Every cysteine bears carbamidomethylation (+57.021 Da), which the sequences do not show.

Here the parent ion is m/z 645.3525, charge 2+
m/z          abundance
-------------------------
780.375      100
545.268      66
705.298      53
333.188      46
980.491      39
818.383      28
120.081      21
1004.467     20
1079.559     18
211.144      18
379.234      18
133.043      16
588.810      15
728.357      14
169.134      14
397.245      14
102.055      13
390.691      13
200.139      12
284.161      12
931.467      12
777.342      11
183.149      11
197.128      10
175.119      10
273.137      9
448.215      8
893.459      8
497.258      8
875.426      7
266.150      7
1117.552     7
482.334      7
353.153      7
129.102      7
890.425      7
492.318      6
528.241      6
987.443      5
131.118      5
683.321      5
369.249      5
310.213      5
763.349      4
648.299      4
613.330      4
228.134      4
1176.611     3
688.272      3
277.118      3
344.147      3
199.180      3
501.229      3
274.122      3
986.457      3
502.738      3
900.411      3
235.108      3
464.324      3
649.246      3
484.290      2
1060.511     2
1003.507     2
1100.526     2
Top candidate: LPVSLPGEHGQR (very high, 99%)
Explained intensity: 42% | Cleavages seen: 8 of 11 | Source protein: Fibronectin (Fn1, P11276) | Species: Mus musculus | Specificity: one end was not made by the enzyme | Residues whose order the peaks leave open: G7-E8, H9-Q11
Fragment ions: y1 +R (175.12) | y4 +HGQ (497.26) | y6 +GE (683.32) | y7 +P (780.38) | y7(2+) (390.69) | y8 +L (893.46) | y9 +S (980.49) | y10 +V (1079.56) | y11 +P (1176.61) | y11(2+) (588.81) | b2 +LP (211.14) | b3 +V (310.21) | b4 +S (397.25) | y7-17 (763.35) | b4-18 (379.23) | b5-18 (492.32) | a2 (183.15) | a4 (369.25) | internal PVS-18 (266.15) | internal PVS (284.16) | imm(E) (102.06)

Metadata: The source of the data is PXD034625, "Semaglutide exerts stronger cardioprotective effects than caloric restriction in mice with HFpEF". The biological source of the sample is Mus musculus. Experimental condition: material: blood plasma. Peptides were produced with trypsin as the protease. Precursor fragmentation: HCD.